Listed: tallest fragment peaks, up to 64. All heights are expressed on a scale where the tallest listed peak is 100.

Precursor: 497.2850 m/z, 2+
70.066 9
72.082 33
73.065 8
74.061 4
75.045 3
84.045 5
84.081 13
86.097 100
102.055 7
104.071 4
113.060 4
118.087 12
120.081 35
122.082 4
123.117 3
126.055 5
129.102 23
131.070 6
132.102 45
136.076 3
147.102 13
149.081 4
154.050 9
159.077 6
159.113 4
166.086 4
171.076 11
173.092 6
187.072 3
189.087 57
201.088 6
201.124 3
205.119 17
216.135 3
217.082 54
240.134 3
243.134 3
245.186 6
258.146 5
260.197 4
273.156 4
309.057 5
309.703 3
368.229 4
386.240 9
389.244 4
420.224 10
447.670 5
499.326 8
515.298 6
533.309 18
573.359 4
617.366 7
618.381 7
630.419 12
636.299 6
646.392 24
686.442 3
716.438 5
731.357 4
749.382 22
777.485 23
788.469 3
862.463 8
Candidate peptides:
- SEFGSKIIL (confidence 99%)
Modifications: none | Calculated mass: 992.5542 Da | Matched intensity: 56% | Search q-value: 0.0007 | From protein: Cytoskeleton-associated protein 5 (CKAP5, Q14008) | Location: 153-161 | Species: Homo sapiens | Measured neutral mass: 992.555 Da
Fragment annotation: 86.10 immonium L/I; 189.09 a2; 217.08 b2; 132.10 y1; 120.08 immonium F; 777.49 y7; 749.38 b7; 84.08 immonium K-NH3; 630.42 y6; 420.22 internal FGSK; 386.24 internal GSKI; 862.46 b8; 102.06 immonium E; 636.30 b6; 245.19 y2; 84.05 immonium E-H2O; 389.24 y7²⁺; 273.16 internal GSK; 216.14 internal SK

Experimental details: The sample was obtained from Homo sapiens. Experimental condition: strain: HMy2.C1R transfected with HLA-B*40:02; material: B lymphoblastoid cells; extract: HLA class I-bound peptides (W6/32 immunoaffinity, acid elution). A protease was not used on the sample before the peptides were measured. Mass spectrometer Q Exactive, fragmentation HCD.